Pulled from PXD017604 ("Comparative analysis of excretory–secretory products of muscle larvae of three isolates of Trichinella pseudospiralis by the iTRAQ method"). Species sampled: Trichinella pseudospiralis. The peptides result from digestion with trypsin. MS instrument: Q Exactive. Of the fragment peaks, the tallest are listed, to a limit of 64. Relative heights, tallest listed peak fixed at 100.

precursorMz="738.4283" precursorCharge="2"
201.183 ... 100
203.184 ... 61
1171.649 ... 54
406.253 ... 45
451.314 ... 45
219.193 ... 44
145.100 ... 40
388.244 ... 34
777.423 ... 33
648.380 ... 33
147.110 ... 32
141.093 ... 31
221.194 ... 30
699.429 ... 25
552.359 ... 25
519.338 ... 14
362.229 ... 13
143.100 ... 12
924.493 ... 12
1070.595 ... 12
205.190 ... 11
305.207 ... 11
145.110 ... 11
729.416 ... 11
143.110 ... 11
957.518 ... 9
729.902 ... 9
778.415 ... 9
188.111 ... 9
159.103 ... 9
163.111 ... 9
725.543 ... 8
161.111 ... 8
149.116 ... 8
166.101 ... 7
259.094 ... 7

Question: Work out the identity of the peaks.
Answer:
- 451.31: y1 +K(itraq8)
- 552.36: y2 +T
- 699.43: y3 +F
- 957.52: y5 +EE
- 1070.60: y6 +L
- 406.25: b1 +(itraq8)-T
- 519.34: b2 +L
- 648.38: b3 +E
- 777.42: b4 +E
- 924.49: b5 +F
- 729.42: precursor-18^2
- 729.90: precursor-17^2
- 305.21: whole tag

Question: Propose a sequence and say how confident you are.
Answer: (itraq8)-TLEEFTK(itraq8) [firm, 99%]

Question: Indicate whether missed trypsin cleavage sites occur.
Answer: None present.

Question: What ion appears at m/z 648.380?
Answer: It is b3 at m/z 648.380: the first 3 residues (TLE), charge 1+.

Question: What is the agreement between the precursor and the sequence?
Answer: Theoretical m/z = 738.4319, thus error = -4.9 ppm.

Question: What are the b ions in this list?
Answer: b1, b2, b3, b4 and b5.